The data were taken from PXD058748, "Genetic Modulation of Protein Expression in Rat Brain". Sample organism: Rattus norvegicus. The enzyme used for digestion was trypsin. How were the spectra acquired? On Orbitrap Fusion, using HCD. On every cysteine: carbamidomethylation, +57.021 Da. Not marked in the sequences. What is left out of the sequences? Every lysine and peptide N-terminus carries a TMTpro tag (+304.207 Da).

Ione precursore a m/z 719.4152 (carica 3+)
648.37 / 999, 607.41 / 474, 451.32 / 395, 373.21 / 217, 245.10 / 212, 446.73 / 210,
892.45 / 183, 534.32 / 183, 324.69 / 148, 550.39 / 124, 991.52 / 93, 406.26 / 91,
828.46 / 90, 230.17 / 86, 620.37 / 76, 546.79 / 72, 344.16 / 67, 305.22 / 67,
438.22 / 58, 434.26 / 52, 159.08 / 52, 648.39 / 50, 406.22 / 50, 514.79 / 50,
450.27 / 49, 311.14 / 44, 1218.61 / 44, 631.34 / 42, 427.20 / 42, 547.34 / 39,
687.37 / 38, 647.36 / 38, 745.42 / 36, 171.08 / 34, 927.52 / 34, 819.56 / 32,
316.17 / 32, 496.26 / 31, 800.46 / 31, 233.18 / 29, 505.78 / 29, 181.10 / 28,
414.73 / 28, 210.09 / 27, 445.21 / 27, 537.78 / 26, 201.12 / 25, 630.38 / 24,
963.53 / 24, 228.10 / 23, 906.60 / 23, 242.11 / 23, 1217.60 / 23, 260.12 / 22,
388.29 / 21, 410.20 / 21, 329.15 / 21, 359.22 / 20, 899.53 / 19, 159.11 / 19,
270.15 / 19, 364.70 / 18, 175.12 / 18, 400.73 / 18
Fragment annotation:
y1	451.32
y2	550.39
y3	607.41
y5	819.56
y6	906.60
b1	406.26
b2	534.32
b3	648.37
b4	745.42
b5	892.45
b6	991.52
b3-NH3	631.34
b5-CH4SO	828.46
b6-CH4SO	927.52
a3	620.37
a6	963.53
TG internal	159.08
VT internal	201.12
TGT-H2O internal	242.11
PM[Oxidation] internal	245.10
TGT internal	260.12
PM[Oxidation]V internal	344.16
PM[Oxidation]VT internal	445.21
whole tag	305.22
Interpretation: TQNPM[Oxidation]VTGTSVLGVK
Conf.: 0.99
Alternatives: none
Matched intensity: 65%
Cleavages seen: 11 of 14
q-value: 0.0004
Protein match: Proteasome subunit beta type-4 (Psmb4, P34067)
Species: Rattus norvegicus
Observed mass: 2155.224 Da